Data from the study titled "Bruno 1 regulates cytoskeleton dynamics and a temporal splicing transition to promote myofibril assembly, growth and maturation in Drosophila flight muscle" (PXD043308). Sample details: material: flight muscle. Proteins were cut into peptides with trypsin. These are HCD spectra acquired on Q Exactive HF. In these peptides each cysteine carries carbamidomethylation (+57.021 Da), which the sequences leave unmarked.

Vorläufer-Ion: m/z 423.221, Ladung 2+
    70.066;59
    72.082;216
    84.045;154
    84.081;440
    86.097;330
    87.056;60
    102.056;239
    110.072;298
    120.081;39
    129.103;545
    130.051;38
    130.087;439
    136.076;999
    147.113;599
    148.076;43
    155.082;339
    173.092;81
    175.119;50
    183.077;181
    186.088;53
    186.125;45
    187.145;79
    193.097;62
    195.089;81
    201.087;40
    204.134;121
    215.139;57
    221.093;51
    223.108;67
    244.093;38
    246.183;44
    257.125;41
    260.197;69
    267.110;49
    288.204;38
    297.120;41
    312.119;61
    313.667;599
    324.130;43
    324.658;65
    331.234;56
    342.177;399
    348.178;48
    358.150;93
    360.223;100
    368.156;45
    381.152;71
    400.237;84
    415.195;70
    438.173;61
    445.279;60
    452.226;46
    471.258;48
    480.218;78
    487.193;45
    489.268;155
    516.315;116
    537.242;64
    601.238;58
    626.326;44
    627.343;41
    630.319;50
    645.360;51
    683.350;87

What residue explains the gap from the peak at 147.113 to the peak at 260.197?
The step is 113.084; leucine or isoleucine (L/I) has residue mass 113.084 and matches it.

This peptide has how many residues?
8 amino acid residues.

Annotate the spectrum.
147.113 -> y(1)+ | 260.197 -> y(2)+ | 331.234 -> y(3)+ | 445.279 -> y(4)+ | 516.315 -> y(5)+ | 645.360 -> y(6)+ | 201.087 -> b(2)+ | 129.103 -> y(1)-H2O+ | 130.087 -> y(1)-NH3+ | 627.343 -> y(6)-H2O+ | 183.077 -> b(2)-H2O+ | 312.119 -> b(3)-H2O+ | 102.056 -> a(1)+ | 173.092 -> a(2)+ | 257.125 -> internal ANA | 84.045 -> imm(E-H2O) | 84.081 -> imm(K-NH3) | 86.097 -> imm(L/I) | 87.056 -> imm(N)

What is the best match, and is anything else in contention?
EAEANALK, almost certain